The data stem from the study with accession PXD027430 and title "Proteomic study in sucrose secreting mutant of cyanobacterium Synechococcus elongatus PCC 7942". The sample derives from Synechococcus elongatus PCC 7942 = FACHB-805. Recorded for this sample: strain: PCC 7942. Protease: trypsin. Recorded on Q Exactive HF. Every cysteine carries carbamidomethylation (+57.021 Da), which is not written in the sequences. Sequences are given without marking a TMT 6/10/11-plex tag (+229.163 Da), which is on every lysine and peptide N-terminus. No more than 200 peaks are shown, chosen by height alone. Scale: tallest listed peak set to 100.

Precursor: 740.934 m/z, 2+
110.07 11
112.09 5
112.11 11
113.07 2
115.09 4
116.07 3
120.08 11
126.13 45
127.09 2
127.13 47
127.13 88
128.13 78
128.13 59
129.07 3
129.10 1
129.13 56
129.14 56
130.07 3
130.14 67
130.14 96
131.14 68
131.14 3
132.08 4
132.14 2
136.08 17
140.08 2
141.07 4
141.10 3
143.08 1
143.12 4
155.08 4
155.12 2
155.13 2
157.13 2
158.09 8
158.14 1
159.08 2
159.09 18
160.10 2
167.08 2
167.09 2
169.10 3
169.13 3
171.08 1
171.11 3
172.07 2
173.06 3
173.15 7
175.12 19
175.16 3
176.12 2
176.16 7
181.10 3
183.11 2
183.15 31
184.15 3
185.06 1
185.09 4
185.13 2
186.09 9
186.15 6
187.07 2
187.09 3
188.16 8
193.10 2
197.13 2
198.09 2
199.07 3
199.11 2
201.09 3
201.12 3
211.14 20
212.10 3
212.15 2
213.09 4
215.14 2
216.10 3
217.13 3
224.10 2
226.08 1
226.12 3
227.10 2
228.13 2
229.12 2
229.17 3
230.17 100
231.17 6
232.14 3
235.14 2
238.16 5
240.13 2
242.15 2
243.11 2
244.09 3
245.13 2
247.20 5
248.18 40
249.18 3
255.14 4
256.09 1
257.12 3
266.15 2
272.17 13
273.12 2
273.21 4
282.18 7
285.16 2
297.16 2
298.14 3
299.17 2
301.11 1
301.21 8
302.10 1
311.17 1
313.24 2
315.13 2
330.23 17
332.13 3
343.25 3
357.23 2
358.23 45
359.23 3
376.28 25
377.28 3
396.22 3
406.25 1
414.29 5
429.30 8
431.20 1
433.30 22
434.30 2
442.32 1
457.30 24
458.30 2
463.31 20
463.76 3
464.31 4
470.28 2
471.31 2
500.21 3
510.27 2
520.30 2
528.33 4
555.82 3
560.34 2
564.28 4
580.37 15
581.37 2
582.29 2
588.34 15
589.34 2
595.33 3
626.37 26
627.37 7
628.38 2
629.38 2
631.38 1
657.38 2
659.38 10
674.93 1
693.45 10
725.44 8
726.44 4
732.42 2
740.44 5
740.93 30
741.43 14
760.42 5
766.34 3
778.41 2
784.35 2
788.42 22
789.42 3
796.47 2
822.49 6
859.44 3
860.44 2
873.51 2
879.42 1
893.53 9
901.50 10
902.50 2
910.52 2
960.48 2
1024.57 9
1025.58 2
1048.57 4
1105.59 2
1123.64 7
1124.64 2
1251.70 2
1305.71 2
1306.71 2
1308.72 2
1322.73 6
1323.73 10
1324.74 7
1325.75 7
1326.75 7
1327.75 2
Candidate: QVMAELFGK
Confidence: confident, 99%
PTMs: only the fixed ones
Chemical formula: C62[13C]8H115N13[15N]2O17S
Calculated monoisotopic mass: 1479.8525 Da
Cleavages seen: 8 of 8
Protein match: Pyruvate dehydrogenase E1 component subunit alpha (pdhA, Q31LU5)
Annotation: immonium F = 120.08; reporter = 126.13; reporter = 127.13; reporter = 127.13; reporter = 128.13; reporter = 128.13; reporter = 129.13; reporter = 129.14; reporter = 130.14; reporter = 130.14; reporter = 131.14; reporter = 131.14; reporter isotope = 132.14; whole tag = 230.17; whole tag isotope = 231.17; a1 = 330.23; MAE internal = 332.13; b1 = 358.23; b1 isotope = 359.23; y1 = 376.28; y1 isotope = 377.28; a2 = 429.30; VMAE internal = 431.20; y2 = 433.30; y2 isotope = 434.30; b2 = 457.30; b2 isotope = 458.30; a3 = 560.34; y3 = 580.37; y3 isotope = 581.37; b3 = 588.34; b3 isotope = 589.34; a4 = 631.38; b4 = 659.38; y4 = 693.45; parent-NH3 2+ = 732.42; parent 2+ = 740.93; parent 2+ isotope = 741.43; a5 = 760.42; b5 = 788.42; b5 isotope = 789.42; y5 = 822.49; a6 = 873.51; y6 = 893.53; b6 = 901.50; b6 isotope = 902.50; y7 = 1024.57; y7 isotope = 1025.58; b7 = 1048.57; b8 = 1105.59; y8 = 1123.64; y8 isotope = 1124.64